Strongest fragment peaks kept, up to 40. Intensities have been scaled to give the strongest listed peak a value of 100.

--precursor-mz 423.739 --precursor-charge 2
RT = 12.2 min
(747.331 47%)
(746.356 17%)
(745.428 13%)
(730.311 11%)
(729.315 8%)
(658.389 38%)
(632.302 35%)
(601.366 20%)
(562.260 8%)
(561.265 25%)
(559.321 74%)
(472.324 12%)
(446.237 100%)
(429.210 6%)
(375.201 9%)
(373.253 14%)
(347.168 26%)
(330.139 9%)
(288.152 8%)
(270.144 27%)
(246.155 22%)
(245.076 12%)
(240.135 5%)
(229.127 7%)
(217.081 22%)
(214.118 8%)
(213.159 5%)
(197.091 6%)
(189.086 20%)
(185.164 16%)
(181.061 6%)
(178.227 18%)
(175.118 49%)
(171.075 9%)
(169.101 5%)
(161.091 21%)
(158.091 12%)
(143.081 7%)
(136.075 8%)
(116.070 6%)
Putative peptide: TSVIVGDR
Reliability: very strong, 99%
Modifications: none
Formula: C35H63N11O13
Monoisotopic mass: 845.4607 Da
Intensity explained: 56%
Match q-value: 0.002
Observed mass: 845.463 Da
Annotated peaks:
ion	m/z
y1-NH3	158.091
a2	161.091
b2-H2O	171.075
y1	175.118
internal VI-CO	185.164
b2	189.086
internal VI	213.159
b3-H2O	270.144
b3	288.152
y3-NH3	330.139
y3	347.168
y4-NH3	429.210
y4	446.237
y5	559.321
y6	658.389
y7	745.428

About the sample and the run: The sample is from Pyropia haitanensis. The sample: material: thalli; treatment: hydrated (control). The enzyme used for digestion was trypsin. Instrument: Orbitrap Fusion Lumos, HCD.